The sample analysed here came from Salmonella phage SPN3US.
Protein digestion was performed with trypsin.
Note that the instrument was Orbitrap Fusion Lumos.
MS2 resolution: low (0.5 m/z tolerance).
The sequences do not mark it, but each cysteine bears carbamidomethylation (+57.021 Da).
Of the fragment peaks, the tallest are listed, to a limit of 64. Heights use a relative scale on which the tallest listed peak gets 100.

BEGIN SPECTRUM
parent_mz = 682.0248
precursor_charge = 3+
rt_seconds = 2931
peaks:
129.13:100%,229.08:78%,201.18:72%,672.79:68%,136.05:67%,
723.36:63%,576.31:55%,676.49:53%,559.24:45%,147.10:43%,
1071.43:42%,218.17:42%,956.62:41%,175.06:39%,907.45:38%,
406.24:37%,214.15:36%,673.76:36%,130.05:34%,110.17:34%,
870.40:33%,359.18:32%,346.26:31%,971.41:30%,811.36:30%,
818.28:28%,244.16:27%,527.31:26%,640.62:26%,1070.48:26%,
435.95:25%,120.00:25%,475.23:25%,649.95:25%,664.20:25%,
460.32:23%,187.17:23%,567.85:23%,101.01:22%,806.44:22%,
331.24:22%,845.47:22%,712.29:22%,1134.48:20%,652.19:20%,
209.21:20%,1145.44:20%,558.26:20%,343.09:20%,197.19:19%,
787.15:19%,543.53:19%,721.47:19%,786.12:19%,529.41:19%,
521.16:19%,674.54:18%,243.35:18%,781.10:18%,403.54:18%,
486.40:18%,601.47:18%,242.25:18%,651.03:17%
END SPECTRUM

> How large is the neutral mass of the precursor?
Subtract 1.00728 from the m/z and multiply the result by 3: 2043.053 Da.

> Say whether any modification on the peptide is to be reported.
No, none.

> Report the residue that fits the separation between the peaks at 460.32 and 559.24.
gap=98.92; residue=valine (V); residue mass=99.07

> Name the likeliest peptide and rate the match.
QLLEHAAVENKHDVEVGR (prob. 99%)

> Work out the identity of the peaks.
559.24 y5
175.06 y1
907.45 b16++
214.15 a2 or y2-H2O
110.17 imm H
811.36 y7
527.31 y9++
460.32 y4
101.01 a1
331.24 y3
845.47 y15++ or b8-NH3
712.29 y13++
521.16 y14+++
781.10 y14++
242.25 b2

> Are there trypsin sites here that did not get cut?
The peptide has 1, after K11.